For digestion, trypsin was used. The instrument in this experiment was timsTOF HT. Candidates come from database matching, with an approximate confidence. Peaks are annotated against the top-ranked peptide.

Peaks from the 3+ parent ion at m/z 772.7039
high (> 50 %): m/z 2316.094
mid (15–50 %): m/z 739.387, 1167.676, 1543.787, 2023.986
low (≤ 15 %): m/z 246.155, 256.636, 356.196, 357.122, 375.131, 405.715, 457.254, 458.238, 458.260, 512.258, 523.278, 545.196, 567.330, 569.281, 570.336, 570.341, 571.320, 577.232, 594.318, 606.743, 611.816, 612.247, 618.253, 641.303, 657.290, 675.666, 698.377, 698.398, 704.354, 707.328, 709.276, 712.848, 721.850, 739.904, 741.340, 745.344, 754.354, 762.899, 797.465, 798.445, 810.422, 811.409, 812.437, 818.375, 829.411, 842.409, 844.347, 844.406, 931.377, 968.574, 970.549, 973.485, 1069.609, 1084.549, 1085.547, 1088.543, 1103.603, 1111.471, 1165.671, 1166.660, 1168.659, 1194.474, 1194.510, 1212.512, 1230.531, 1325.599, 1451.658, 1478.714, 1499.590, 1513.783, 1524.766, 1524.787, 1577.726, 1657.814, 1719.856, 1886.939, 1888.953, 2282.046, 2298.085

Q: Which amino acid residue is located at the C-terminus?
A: Arginine, R.

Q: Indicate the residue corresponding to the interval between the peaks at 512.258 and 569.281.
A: The match is glycine (G): gap 57.023, residue mass 57.021.

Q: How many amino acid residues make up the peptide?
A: Length: 21 residues.

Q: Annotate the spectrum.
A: y4 (512.258), y4(2+) (256.636), y5 +G (569.281), y7 +GL (739.387), y8 +A (810.422), y8(2+) (405.715), y9 +Y (973.485), y11(2+) +TL (594.318), y18 (1886.939), y19 +H (2023.986), b4 (545.196), b7 +LAD (844.347), b8 +S (931.377), b11 +PTT (1230.531), b14 +LYA (1577.726), b10-H2O (1111.471), b11-H2O (1212.512), b12-H2O (1325.599), precursor (2316.094)

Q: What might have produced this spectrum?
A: YEHDLADSPTTLYAGLGHAER, confident

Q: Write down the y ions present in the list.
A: y4, y5, y7, y8, y9, y11, y18 and y19.

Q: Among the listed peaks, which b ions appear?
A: b4, b7, b8, b11 and b14.